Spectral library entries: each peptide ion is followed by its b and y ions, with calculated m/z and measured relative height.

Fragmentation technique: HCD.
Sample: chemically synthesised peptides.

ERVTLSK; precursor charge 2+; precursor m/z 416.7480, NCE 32
147.113|49 <y_1>
286.151|4 <b_2>
343.695|5 <b_6 2+>
347.229|3 <y_3>
486.267|100 <b_4>
547.345|1 <y_5>
686.383|23 <b_6>

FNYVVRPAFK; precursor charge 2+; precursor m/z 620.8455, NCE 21
147.113|29 <y_1>
262.119|100 <b_2>
294.181|10 <y_2>
425.182|53 <b_3>
462.271|42 <y_4>
490.290|72 <y_8 2+>
524.250|29 <b_4>
547.311|51 <y_9 2+>
618.372|46 <y_5>
717.441|86 <y_6>
779.420|37 <b_6>
816.509|76 <y_7>
979.572|91 <y_8>
1094.578|48 <b_9>

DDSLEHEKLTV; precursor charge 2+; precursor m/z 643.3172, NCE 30
110.071|8 <imm. H>
118.086|11 <y_1>
219.134|100 <y_2>
231.061|41 <b_2>
318.093|54 <b_3>
332.218|5 <y_3>
363.711|7 <y_6 2+>
428.232|5 <y_7 2+>
431.177|11 <b_4>
460.313|15 <y_4>
477.712|7 <b_8 2+>
484.774|8 <y_8 2+>
528.290|35 <y_9 2+>
534.254|32 <b_9 2+>
560.220|8 <b_5>
584.778|60 <b_10 2+>
585.804|14 <y_10 2+>
589.356|13 <y_5>
697.279|20 <b_6>
726.414|35 <y_6>
826.321|27 <b_7>
855.457|22 <y_7>
954.416|41 <b_8>
968.541|7 <y_8>
1067.500|28 <b_9>
1168.548|2 <b_10>

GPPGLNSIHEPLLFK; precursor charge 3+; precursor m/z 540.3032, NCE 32
147.113|10 <y_1>
155.081|42 <b_2>
252.134|2 <b_3>
294.181|20 <y_2>
309.156|1 <b_4>
407.265|6 <y_3>
422.240|1 <b_5>
442.255|3 <y_7 2+>
498.797|1 <y_8 2+>
520.349|1 <y_4>
542.313|1 <y_9 2+>
599.335|5 <y_10 2+>
617.402|19 <y_5>
623.315|1 <b_7>
655.877|5 <y_11 2+>
684.388|15 <y_12 2+>
732.914|100 <y_13 2+>
746.445|6 <y_6>
883.504|16 <y_7>
996.588|3 <y_8>
1083.620|5 <y_9>
1197.663|4 <y_10>
1310.747|1 <y_11>
1367.768|1 <y_12>

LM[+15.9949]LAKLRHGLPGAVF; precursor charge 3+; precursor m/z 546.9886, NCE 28
166.086|59 <y_1>
261.127|4 <b_2>
265.155|7 <y_2>
374.211|2 <b_3>
445.248|1 <b_4>
490.266|2 <y_5>
518.808|1 <b_9 2+>
575.350|12 <b_10 2+>
623.876|1 <b_11 2+>
633.378|1 <y_12 2+>
652.387|12 <b_12 2+>
687.906|100 <b_13 2+>
689.919|1 <y_13 2+>
737.440|69 <b_14 2+>
763.437|1 <y_14 2+>
842.528|1 <b_7>
1149.693|2 <b_10>
1374.804|1 <b_13>

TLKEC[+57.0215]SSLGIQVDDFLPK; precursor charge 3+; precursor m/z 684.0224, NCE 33
147.113|13 <y_1>
215.139|16 <b_2>
244.166|100 <y_2>
357.250|18 <y_3>
488.742|3 <b_9 2+>
504.318|16 <y_4>
619.345|16 <y_5>
632.307|8 <b_5>
719.339|15 <b_6>
734.372|44 <y_6>
806.371|13 <b_7>
833.440|55 <y_7>
919.455|3 <b_8>
961.499|42 <y_8>
976.477|56 <b_9>
1089.561|11 <b_10>
1131.604|14 <y_10>
1217.620|2 <b_11>

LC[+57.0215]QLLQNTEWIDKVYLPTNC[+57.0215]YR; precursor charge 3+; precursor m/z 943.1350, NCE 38
175.119|12 <y_1>
274.122|45 <b_2>
338.182|2 <y_2>
357.155|4 <y_5 2+>
402.181|52 <b_3>
405.682|3 <y_6 2+>
498.213|6 <y_3>
515.265|16 <b_4>
612.256|7 <y_4>
628.349|3 <b_5>
713.304|8 <y_5>
810.356|100 <y_6>
923.440|31 <y_7>
1086.504|65 <y_8>
1185.572|25 <y_9>
1313.667|22 <y_10>
1428.694|24 <y_11>
1541.778|15 <y_12>
1727.857|7 <y_13>
1856.900|2 <y_14>

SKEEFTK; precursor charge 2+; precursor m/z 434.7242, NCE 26
147.113|17 <y_1>
216.134|22 <b_2>
248.160|13 <y_2>
327.161|3 <y_5 2+>
345.177|6 <b_3>
391.208|24 <y_6 2+>
395.229|12 <y_3>
474.219|4 <b_4>
524.271|14 <y_4>
621.288|4 <b_5>
653.314|100 <y_5>
722.336|6 <b_6>
781.409|3 <y_6>

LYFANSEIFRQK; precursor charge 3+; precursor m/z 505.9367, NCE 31
147.113|14 <y_1>
277.155|16 <b_2>
431.272|4 <y_3>
454.253|5 <y_7 2+>
511.275|21 <y_8 2+>
546.793|26 <y_9 2+>
578.341|14 <y_4>
620.328|100 <y_10 2+>
621.319|18 <b_10 2+>
691.425|14 <y_5>
701.859|38 <y_11 2+>
820.468|5 <y_6>
907.500|12 <y_7>
1021.543|14 <y_8>
1092.580|9 <y_9>

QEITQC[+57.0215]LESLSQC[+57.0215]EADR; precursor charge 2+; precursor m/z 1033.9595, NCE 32
175.119|45 <y_1>
258.108|82 <b_2>
290.146|11 <y_2>
361.183|22 <y_3>
371.193|42 <b_3>
472.240|11 <b_4>
490.226|13 <y_4>
600.299|9 <b_5>
650.256|26 <y_5>
778.315|22 <y_6>
865.347|100 <y_7>
978.431|34 <y_8>
1002.456|3 <b_8>
1065.463|99 <y_9>
1194.505|80 <y_10>
1307.590|49 <y_11>
1467.620|65 <y_12>
1577.693|6 <b_13>
1595.679|25 <y_13>
1696.727|44 <y_14>
1809.811|8 <y_15>

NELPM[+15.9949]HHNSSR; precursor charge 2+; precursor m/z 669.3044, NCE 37
175.119|100 <y_1>
244.093|77 <b_2>
349.183|8 <y_3>
357.177|24 <b_3>
369.176|11 <y_6 2+>
463.226|21 <y_4>
491.220|34 <y_8 2+>
600.285|25 <y_5>
737.344|27 <y_6>
981.432|9 <y_8>

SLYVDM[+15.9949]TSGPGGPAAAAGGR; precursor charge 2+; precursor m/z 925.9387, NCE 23
175.119|6 <y_1>
201.123|10 <b_2>
232.140|14 <y_2>
289.162|55 <y_3>
360.199|43 <y_4>
364.187|44 <b_3>
431.236|47 <y_5>
463.255|22 <b_4>
502.273|29 <y_6>
578.282|9 <b_5>
637.301|8 <y_15 2+>
670.363|37 <y_8>
694.815|15 <y_16 2+>
725.317|14 <b_6>
727.385|21 <y_9>
744.349|38 <y_17 2+>
784.406|7 <y_10>
825.881|76 <y_18 2+>
826.365|54 <b_7>
881.459|85 <y_11>
913.397|17 <b_8>
938.480|100 <y_12>
970.419|20 <b_9>
1025.512|64 <y_13>
1124.493|9 <b_11>
1126.560|38 <y_14>
1181.514|11 <b_12>
1273.595|21 <y_15>
1349.604|9 <b_14>
1388.622|52 <y_16>
1420.641|18 <b_15>
1487.691|11 <y_17>
1491.678|13 <b_16>
1562.716|18 <b_17>
1619.737|6 <b_18>

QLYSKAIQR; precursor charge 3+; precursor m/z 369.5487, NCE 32
175.119|19 <y_1>
208.634|1 <y_3 2+>
242.150|3 <b_2>
303.178|33 <y_2>
308.200|12 <y_5 2+>
351.716|24 <y_6 2+>
405.213|1 <b_3>
416.262|42 <y_3>
433.248|16 <y_7 2+>
487.299|100 <y_4>
489.790|1 <y_8 2+>
615.394|18 <y_5>
691.377|1 <b_6>
702.426|25 <y_6>
865.489|2 <y_7>

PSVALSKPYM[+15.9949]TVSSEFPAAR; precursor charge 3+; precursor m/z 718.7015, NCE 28
175.119|6 <y_1>
185.092|53 <b_2>
207.627|2 <y_4 2+>
246.156|2 <y_2>
281.161|1 <y_5 2+>
284.160|35 <b_3>
317.193|2 <y_3>
355.198|43 <b_4>
414.246|33 <y_4>
468.282|19 <b_5>
482.248|1 <y_9 2+>
545.784|4 <b_10 2+>
555.314|15 <b_6>
561.314|29 <y_5>
596.308|11 <b_11 2+>
606.290|1 <y_11 2+>
645.842|9 <b_12 2+>
683.409|8 <b_7>
689.358|6 <b_13 2+>
690.357|19 <y_6>
732.874|1 <b_14 2+>
736.348|22 <y_13 2+>
777.389|30 <y_7>
797.395|2 <b_15 2+>
800.395|10 <y_14 2+>
843.911|30 <y_15 2+>
864.421|100 <y_8>
870.929|2 <b_16 2+>
900.453|32 <y_16 2+>
935.972|54 <y_17 2+>
943.525|2 <b_9>
963.489|12 <y_9>
985.506|30 <y_18 2+>
990.493|2 <b_19 2+>
1029.022|29 <y_19 2+>
1064.537|14 <y_10>
1090.560|3 <b_10>
1191.608|2 <b_11>
1211.573|3 <y_11>
1471.689|15 <y_13>